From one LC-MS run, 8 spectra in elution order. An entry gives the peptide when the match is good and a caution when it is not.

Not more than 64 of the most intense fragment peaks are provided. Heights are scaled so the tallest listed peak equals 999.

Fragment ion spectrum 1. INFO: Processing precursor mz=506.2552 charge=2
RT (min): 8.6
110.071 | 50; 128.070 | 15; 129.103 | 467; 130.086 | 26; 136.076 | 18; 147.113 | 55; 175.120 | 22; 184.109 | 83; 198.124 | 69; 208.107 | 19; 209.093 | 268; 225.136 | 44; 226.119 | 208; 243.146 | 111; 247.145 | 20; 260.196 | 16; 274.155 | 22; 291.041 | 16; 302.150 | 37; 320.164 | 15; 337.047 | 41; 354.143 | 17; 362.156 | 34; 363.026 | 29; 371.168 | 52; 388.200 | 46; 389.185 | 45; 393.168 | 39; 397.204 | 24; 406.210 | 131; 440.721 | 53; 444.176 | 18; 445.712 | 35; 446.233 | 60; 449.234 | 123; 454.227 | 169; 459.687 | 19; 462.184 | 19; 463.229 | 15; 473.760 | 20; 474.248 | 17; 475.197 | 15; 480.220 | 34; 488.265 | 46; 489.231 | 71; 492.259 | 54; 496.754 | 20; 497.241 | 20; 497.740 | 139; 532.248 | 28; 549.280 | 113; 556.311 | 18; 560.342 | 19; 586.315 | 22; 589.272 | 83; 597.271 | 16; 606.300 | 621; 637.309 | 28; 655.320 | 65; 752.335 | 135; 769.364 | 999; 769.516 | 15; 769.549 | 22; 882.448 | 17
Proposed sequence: NKYGPYRN
Reliability: 98%
Chemical formula: C45H66N14O13
Bond coverage: 4 of 7
Fragment annotation: 136.076 immonium Y | 225.136 b2-H2O | 226.119 b2-NH3 | 243.146 b2 | 388.200 b3-H2O | 389.185 b3-NH3 | 406.210 b3 | 440.721 y7-NH3^2 | 449.234 y7^2 | 463.229 b4 | 474.248 internal GPYR | 497.740 precursor-NH3^2 | 532.248 y4-NH3 | 549.280 y4 | 589.272 y5-NH3 | 606.300 y5 | 752.335 y6-NH3 | 769.364 y6

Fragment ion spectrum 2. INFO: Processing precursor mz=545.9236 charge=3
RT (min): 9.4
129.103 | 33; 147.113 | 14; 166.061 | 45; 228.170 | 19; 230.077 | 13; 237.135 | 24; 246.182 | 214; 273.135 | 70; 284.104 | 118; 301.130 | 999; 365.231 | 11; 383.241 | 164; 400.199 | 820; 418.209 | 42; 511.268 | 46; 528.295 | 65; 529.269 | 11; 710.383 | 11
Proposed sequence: DNANLM[+15.9949]HNPESIHK
Reliability: 60%
Fragment annotation: 129.103 y1-H2O | 147.113 y1 | 230.077 b2 | 710.383 y6

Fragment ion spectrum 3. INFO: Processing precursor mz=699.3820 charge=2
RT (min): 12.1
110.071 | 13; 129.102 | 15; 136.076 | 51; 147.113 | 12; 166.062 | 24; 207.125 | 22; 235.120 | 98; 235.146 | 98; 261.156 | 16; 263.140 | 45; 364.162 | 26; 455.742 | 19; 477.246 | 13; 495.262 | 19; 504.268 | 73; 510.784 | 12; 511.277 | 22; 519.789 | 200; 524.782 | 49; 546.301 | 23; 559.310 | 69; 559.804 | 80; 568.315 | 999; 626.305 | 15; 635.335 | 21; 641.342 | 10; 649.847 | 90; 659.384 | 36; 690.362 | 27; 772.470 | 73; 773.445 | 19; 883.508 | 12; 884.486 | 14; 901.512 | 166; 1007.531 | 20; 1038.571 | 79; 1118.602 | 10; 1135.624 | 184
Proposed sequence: VYPHEILRENK
Reliability: 99%
Chemical formula: C63H100N18O18
Bond coverage: 9 of 10
Fragment annotation: 110.071 immonium H | 129.102 y1-H2O | 136.076 immonium Y | 147.113 y1 | 207.125 internal PH-CO | 235.120 internal PH | 235.146 a2 | 261.156 y2 | 263.140 b2 | 364.162 internal PHE | 477.246 internal PHEI | 510.784 y8-H2O^2 | 511.277 y8-NH3^2 | 519.789 y8^2 | 546.301 y4 | 559.310 y9-H2O^2 | 559.804 y9-NH3^2 | 568.315 y9^2 | 649.847 y10^2 | 659.384 y5 | 772.470 y6 | 883.508 y7-H2O | 884.486 y7-NH3 | 901.512 y7 | 1038.571 y8 | 1118.602 y9-NH3 | 1135.624 y9

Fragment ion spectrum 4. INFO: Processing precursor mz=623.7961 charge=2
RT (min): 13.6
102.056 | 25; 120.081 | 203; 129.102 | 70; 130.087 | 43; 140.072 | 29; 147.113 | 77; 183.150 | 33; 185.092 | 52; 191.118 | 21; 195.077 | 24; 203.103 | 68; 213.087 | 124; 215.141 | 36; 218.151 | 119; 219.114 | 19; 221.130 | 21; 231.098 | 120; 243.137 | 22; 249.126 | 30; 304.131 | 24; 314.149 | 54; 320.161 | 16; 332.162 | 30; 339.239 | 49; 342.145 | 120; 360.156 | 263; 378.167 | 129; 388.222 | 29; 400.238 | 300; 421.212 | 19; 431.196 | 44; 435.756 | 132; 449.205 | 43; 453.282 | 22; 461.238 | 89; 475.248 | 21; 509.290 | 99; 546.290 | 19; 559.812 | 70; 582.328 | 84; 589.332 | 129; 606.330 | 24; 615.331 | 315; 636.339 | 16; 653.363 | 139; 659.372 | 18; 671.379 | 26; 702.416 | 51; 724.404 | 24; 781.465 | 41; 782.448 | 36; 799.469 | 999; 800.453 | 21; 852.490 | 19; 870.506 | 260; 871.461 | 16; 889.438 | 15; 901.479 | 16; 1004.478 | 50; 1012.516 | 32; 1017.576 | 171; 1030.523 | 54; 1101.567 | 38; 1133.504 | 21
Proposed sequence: IEDDDIASPSGK
Reliability: 90%
Chemical formula: C51H83N13O23
Bond coverage: 8 of 11
Fragment annotation: 102.056 immonium E | 129.102 y1-H2O | 130.087 y1-NH3 | 147.113 y1 | 215.141 a2 | 243.137 b2 | 388.222 y4 | 475.248 y5 | 546.290 y6 | 659.372 y7 | 889.438 y9 | 1133.504 y11
Probably co-isolated: ETFAPIKNEAK, charge 2, m/z 624.34; its peaks: 218.151 y2 | 231.098 b2 | 378.167 b3 | 449.205 b4 | 461.238 y4 | 589.332 y5 | 702.416 y6 | 799.469 y7 | 870.506 y8 | 901.479 b8 | 1017.576 y9 | 1030.523 b9 | 1101.567 b10

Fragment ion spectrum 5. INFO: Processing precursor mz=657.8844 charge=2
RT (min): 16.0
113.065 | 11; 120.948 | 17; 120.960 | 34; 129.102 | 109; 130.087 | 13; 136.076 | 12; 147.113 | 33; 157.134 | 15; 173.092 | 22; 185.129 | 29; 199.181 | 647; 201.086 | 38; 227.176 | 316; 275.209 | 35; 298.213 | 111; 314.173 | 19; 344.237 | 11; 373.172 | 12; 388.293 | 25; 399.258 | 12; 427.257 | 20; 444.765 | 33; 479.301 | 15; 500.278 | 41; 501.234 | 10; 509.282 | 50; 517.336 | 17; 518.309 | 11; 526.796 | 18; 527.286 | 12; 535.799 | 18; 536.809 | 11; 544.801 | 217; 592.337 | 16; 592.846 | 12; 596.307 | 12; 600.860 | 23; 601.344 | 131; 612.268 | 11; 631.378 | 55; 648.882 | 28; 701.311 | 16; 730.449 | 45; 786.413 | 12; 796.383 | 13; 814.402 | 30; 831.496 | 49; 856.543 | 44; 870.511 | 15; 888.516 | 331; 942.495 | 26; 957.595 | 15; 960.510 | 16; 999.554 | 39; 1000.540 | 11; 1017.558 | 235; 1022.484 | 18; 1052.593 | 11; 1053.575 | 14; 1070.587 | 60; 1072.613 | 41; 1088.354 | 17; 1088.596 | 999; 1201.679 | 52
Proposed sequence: IIAEGTVNELKK
Reliability: 99%
Chemical formula: C58H103N15O19
Bond coverage: 11 of 11
Fragment annotation: 129.102 y1-H2O | 130.087 y1-NH3 | 147.113 y1 | 157.134 internal IA-CO | 173.092 internal AE-CO | 185.129 internal IA | 199.181 a2 | 201.086 internal AE | 227.176 b2 | 275.209 y2 | 298.213 b3 | 314.173 internal IAE | 388.293 y3 | 399.258 a4 | 427.257 b4 | 444.765 y8^2 | 500.278 y9-H2O^2 | 509.282 y9^2 | 517.336 y4 | 535.799 y10-H2O^2 | 544.801 y10^2 | 592.337 y11-H2O^2 | 601.344 y11^2 | 631.378 y5 | 648.882 precursor-H2O^2 | 730.449 y6 | 831.496 y7 | 870.511 y8-H2O | 888.516 y8 | 999.554 y9-H2O | 1000.540 y9-NH3 | 1017.558 y9 | 1070.587 y10-H2O | 1088.596 y10 | 1201.679 y11
Probably co-isolated: IKDTPIKPVFR, charge 2, m/z 657.40; its peaks: 518.309 y4 | 856.543 y7 | 957.595 y8 | 1072.613 y9

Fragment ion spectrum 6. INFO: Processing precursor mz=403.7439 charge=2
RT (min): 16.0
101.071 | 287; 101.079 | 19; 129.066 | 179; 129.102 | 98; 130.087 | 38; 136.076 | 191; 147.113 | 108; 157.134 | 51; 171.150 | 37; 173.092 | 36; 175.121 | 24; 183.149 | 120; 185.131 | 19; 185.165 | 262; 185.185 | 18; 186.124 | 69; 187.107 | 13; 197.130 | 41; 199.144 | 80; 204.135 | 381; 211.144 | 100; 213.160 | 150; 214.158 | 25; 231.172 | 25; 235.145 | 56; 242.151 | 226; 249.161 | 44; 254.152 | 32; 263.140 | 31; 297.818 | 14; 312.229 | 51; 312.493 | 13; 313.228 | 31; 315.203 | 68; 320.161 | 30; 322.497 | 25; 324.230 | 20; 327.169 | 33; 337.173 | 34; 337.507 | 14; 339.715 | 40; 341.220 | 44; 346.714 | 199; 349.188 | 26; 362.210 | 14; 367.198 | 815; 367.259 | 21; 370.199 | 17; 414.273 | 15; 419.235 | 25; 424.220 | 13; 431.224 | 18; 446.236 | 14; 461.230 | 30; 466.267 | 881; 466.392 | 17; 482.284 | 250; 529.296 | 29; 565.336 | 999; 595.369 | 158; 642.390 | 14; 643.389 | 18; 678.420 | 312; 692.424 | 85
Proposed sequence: GAIVVYGK
Reliability: 99%
Chemical formula: C38H63N9O10
Bond coverage: 6 of 7
Fragment annotation: 101.071 a2 | 129.066 b2 | 129.102 y1-H2O | 130.087 y1-NH3 | 136.076 immonium Y | 147.113 y1 | 157.134 internal AI-CO | 171.150 internal VV-CO | 185.131 internal AI | 185.165 internal IV-CO | 186.124 y2-H2O | 187.107 y2-NH3 | 199.144 internal VV | 204.135 y2 | 213.160 internal IV | 214.158 a3 | 235.145 internal VY-CO | 242.151 b3 | 263.140 internal VY | 312.229 internal IVV | 320.161 internal VYG | 339.715 y6^2 | 341.220 b4 | 349.188 y3-H2O | 362.210 internal VVY | 367.198 y3 | 466.267 y4 | 565.336 y5 | 678.420 y6

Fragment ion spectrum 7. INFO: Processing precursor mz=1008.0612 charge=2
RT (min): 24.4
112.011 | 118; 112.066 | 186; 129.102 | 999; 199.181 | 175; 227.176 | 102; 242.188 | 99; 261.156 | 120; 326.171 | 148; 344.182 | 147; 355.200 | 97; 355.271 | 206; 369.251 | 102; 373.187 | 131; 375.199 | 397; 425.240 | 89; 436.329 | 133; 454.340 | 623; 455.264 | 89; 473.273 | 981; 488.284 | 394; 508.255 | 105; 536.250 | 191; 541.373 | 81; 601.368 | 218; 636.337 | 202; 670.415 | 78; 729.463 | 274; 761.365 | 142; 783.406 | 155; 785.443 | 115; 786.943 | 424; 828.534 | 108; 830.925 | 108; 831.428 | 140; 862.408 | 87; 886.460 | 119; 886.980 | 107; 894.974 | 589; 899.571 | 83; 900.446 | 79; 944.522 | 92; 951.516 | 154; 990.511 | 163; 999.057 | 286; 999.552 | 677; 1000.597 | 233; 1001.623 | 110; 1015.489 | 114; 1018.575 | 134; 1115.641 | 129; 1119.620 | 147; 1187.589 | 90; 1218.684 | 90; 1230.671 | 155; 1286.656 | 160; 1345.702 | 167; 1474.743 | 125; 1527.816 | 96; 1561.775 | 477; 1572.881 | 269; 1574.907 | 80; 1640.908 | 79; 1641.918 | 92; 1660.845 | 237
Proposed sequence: ILKVSEDDDTAVKIINGGK
Reliability: 50%
Lower-ranked matches: ILKVSEDDDTAVKLINGGK [50%]
The I/L forms fit the peaks equally well.
Fragment annotation (first sequence): 129.102 y1-H2O | 199.181 a2 | 227.176 b2 | 242.188 internal LK | 261.156 y3 | 355.271 b3 | 375.199 y4 | 436.329 b4-H2O | 454.340 b4 | 488.284 y5 | 508.255 b9^2 | 541.373 b5 | 601.368 y6 | 670.415 b6 | 729.463 y7 | 785.443 b7 | 828.534 y8 | 830.925 y16^2 | 831.428 y16^2 M+1 | 886.460 y17-NH3^2 | 894.974 y17^2 | 899.571 y9 | 951.516 y18^2 | 999.057 precursor-H2O^2 | 999.552 precursor-NH3^2 | 1015.489 b9 | 1115.641 y11 | 1187.589 b11 | 1230.671 y12 | 1286.656 b12 | 1345.702 y13 | 1474.743 y14 | 1561.775 y15 | 1640.908 b15 | 1641.918 b15 M+1 | 1660.845 y16

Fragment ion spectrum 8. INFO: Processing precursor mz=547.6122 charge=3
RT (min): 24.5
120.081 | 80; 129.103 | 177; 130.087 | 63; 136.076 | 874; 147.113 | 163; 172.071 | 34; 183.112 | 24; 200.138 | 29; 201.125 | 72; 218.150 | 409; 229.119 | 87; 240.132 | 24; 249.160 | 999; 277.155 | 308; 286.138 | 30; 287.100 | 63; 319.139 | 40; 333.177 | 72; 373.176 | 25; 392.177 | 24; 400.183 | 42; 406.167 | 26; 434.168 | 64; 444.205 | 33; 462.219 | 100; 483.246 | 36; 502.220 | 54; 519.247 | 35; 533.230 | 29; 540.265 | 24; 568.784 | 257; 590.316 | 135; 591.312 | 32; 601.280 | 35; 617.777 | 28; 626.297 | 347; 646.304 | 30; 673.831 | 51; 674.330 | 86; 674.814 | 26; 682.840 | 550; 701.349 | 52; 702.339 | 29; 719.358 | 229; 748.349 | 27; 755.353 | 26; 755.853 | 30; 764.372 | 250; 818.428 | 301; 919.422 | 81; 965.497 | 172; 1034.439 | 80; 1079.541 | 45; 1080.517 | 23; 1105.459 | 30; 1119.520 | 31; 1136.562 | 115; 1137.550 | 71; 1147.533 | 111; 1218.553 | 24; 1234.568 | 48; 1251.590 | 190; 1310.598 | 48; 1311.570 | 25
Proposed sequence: IYLDGNFVEKEDAK
Reliability: 99%
Chemical formula: C74H113N17O25
Bond coverage: 13 of 13
Fragment annotation: 120.081 immonium F | 129.103 y1-H2O | 130.087 y1-NH3 | 136.076 immonium Y | 147.113 y1 | 172.071 internal GN | 200.138 y2-H2O | 201.125 y2-NH3 | 218.150 y2 | 229.119 internal LD | 249.160 a2 | 277.155 b2 | 286.138 internal LDG | 287.100 internal DGN | 319.139 internal GNF | 333.177 y3 | 400.183 internal LDGN | 434.168 internal DGNF | 444.205 y4-H2O | 462.219 y4 | 568.784 y10^2 | 590.316 y5 | 626.297 y11^2 | 673.831 y12-H2O^2 | 674.330 y12-NH3^2 | 682.840 y12^2 | 701.349 y6-H2O | 702.339 y6-NH3 | 719.358 y6 | 755.853 y13-NH3^2 | 764.372 y13^2 | 818.428 y7 | 965.497 y8 | 1079.541 y9 | 1136.562 y10 | 1234.568 y11-NH3 | 1251.590 y11

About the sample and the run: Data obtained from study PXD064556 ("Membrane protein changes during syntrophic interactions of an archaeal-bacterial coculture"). The study covers Nitratidesulfovibrio vulgaris str. Hildenborough and Methanococcus maripaludis S2. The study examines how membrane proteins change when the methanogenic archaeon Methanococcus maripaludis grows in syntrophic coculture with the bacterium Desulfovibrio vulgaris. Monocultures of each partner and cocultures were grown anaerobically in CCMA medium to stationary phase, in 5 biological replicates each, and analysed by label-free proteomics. The sample: treatment: monoculture; material: whole cells; medium: CCMA medium, anaerobic, 37 °C; time: stationary phase. Digestion protease: trypsin. Fragmentation was carried out by HCD, with Orbitrap Exploris 480 as the instrument.